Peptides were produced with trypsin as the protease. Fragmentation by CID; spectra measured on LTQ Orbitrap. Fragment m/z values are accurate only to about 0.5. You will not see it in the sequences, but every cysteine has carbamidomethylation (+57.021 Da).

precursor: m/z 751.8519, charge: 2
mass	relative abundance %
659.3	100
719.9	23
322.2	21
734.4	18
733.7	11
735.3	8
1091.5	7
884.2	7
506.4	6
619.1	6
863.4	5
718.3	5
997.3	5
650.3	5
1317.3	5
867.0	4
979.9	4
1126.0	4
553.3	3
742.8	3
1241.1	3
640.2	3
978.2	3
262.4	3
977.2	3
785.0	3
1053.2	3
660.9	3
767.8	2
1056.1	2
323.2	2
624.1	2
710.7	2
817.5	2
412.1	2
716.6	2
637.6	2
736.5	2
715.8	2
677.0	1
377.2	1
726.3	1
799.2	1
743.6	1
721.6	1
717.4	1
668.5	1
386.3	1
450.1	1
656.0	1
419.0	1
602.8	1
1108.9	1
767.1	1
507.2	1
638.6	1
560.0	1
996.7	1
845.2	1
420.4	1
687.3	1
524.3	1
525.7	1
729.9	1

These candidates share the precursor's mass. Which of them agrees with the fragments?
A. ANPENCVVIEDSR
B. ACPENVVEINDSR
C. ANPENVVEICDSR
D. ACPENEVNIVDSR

Candidate A, ANPENCVVIEDSR. Matched fragment ions of the b and y series: 17 for A, 5 for B, 11 for C and 4 for D.

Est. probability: 0.99
Explained peaks:
ion	m/z
y5	619.1
y6	718.3
y8	977.2
y9	1091.5
y11	1317.3
y11++	659.3
b7	785.0
b8	884.2
b9	997.3
parent-H2O++	742.8